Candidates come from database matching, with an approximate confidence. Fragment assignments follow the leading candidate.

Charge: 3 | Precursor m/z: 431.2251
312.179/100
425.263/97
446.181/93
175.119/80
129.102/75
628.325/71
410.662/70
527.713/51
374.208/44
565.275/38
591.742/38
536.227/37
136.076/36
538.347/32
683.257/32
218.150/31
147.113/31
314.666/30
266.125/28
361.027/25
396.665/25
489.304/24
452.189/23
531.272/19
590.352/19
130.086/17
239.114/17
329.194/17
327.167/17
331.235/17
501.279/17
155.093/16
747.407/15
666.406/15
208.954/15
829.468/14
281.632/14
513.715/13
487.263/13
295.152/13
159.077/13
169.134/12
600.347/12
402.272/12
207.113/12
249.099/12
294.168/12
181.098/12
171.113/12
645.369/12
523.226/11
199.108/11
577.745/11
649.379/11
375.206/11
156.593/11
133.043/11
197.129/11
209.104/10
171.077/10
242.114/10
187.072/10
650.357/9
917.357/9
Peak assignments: 133.043 (Imm-C(cam)) | 175.119 (y1) | 239.114 (b2) | 314.666 (y5²⁺) | 531.272 (y4) | 565.275 (b6) | 628.325 (y5)
Suggested sequence: THPSAAVPVC(+57.02)PR 90%
Modified residues: carbamidomethylation on C10
Elemental formula: C55H90N18O16S
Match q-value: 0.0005
Protein: MAP7 domain-containing protein 1 isoform X2 (Map7d1, A0A9J7FCK6)
Residues: 354-365
Another precursor seems to contribute: HQADAC(+57.02)HAYQIIHR (4+), giving 266.125 (b2) | 312.179 (y2) | 425.263 (y3) | 452.189 (b4) | 523.226 (b5) | 538.347 (y4) | 666.406 (y5) | 683.257 (b6) | 829.468 (y6)

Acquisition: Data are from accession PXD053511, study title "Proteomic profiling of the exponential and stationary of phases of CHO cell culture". Sample origin: Cricetulus griseus. Sample conditions: strain: CHO-K1GS (non-antibody producing); material: cell pellet; medium: CD FortiCHO with 4 mM L-glutamine; treatment: cycloheximide before harvest; dose: 100 µg/ml for 5 min; time: 96 h (exponential phase). The peptides result from digestion with trypsin. Spectra from Orbitrap Eclipse, fragmentation method HCD.